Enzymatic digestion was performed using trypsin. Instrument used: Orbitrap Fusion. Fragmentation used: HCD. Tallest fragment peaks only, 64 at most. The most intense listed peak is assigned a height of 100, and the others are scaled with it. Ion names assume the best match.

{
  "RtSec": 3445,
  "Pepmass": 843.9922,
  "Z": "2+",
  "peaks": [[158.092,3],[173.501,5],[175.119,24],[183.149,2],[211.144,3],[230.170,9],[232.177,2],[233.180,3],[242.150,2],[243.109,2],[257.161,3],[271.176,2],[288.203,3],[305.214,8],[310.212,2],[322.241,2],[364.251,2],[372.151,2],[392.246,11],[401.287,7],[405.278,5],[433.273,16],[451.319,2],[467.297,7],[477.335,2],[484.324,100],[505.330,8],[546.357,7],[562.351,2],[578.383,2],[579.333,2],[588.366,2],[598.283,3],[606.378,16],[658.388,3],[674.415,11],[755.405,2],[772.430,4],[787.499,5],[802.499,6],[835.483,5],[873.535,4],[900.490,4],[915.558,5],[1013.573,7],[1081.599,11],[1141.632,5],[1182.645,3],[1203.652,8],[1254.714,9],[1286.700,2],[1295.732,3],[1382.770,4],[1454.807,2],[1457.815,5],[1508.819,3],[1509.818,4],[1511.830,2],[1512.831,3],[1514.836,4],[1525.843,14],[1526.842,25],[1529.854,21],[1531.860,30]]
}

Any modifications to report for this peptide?
Yes. To be listed: a TMTpro tag on the N-terminus.

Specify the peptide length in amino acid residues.
11 residues long.

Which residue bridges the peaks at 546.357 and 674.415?
The residue matching the gap of 128.058 is glutamine (Q), residue mass 128.059.

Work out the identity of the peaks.
175.12  y1
288.20  y2
401.29  y3
658.39  y5
772.43  y6
900.49  y7
1013.57  y8
1141.63  y9
1254.71  y10
433.27  b1
546.36  b2
674.42  b3
787.50  b4
915.56  b5
1286.70  b8
158.09  y1-NH3
271.18  y2-NH3
755.41  y6-NH3
1382.77  b9-NH3
405.28  a1
835.48  precursor-NH3^2
372.15  internal NQE
305.21  whole tag

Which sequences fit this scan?
(+304.21)-QLQLQNQEILR (near certain)

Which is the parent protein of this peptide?
Enhancer trap locus 4 (Etl4, A0A8I6GEH8), residues 717 to 727.

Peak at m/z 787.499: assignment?
The signal at m/z 787.499 corresponds to b4, namely the first 4 residues (QLQL), charge 1+.

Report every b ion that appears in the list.
b1, b2, b3, b4, b5 and b8.